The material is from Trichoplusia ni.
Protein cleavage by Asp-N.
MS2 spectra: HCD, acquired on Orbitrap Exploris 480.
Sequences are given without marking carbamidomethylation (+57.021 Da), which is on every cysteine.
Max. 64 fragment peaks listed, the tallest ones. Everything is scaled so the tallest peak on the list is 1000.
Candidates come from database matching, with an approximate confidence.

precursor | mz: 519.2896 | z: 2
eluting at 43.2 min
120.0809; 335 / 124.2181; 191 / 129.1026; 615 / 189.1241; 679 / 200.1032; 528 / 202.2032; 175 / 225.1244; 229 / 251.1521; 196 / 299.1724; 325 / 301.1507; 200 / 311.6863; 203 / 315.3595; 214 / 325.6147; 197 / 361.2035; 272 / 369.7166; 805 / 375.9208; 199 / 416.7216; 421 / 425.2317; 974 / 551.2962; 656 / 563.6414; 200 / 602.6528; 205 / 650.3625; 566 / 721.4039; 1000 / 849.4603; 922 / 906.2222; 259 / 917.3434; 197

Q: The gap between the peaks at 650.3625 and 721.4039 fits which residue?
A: The gap equals 71.0414 and corresponds to alanine (A), which has a residue mass of 71.0371.

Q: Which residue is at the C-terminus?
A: G = glycine.

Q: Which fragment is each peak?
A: 189.1241 y2, 301.1507 b3, 551.2962 b5, 650.3625 b6, 721.4039 b7, 361.2035 b7++, 849.4603 b8, 425.2317 b8++, 299.1724 y3-H2O, 416.7216 b8-NH3++, 200.1032 int(AQ), 251.1521 int(IH)

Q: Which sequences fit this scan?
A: DGKIHVAQIG
Assignment confidence: 0.99

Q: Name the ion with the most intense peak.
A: m/z 721.4039 corresponds to b7, i.e. the first 7 residues (DGKIHVA), charge 1+.

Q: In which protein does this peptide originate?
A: Myosin-2 essential light chain isoform X1 (LOC113506308, A0A7E5WVS6), residues 30 to 39.

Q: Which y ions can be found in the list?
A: y2.